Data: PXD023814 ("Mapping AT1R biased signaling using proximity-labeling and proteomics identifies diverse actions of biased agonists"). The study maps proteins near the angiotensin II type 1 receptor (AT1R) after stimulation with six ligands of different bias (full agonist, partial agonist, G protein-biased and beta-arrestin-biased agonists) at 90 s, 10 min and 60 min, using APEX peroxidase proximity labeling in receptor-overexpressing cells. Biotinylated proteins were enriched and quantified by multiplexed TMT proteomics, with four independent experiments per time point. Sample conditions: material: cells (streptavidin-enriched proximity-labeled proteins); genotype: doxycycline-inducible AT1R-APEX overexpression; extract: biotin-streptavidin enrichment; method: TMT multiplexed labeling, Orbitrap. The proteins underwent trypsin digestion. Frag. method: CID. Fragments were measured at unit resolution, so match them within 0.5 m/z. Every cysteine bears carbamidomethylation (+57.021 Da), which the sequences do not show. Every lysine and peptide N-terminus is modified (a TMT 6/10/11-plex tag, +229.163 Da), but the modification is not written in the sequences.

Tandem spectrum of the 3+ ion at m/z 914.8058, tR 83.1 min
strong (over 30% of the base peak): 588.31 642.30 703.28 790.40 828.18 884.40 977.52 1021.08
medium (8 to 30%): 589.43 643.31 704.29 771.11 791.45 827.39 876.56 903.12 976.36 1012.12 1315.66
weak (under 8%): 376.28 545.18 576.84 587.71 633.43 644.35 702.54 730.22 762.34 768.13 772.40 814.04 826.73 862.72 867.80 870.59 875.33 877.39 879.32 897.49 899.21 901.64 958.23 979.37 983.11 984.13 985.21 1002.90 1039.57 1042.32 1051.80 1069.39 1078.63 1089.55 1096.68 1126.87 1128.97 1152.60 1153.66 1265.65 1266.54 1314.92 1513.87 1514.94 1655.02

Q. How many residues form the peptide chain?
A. Its length is 20 residues.

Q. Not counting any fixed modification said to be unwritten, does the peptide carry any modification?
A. No, nothing to report.

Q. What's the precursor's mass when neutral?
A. It comes to 2741.396 Da, via (m/z − 1.00728) × 3.

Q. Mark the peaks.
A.
| m/z | ion |
|---|---|
| 376.28 | y1 |
| 588.31 | y3 |
| 703.28 | y4 |
| 790.40 | y5 |
| 976.36 | y6 |
| 1089.55 | y7 |
| 642.30 | b4 |
| 1039.57 | b8 |
| 1152.60 | b9 |
| 1265.65 | b10 |
| 633.43 | b10 2+ |
| 771.11 | b12 2+ |
| 827.39 | b13 2+ |
| 884.40 | b14 2+ |
| 772.40 | y5-H2O |
| 589.43 | y3 isotope |
| 643.31 | b4 isotope |
| 704.29 | y4 isotope |
| 791.45 | y5 isotope |
| 1153.66 | b9 isotope |
| 1266.54 | b10 isotope |

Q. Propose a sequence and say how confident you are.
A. PTDVPDQGLLCDLLWSDPDK
How sure: 0.99

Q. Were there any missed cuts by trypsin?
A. No.

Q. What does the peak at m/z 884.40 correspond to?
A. m/z 884.40 is identified as b14 2+, representing the first 14 residues (PTDVPDQGLLCDLL), charge 2+.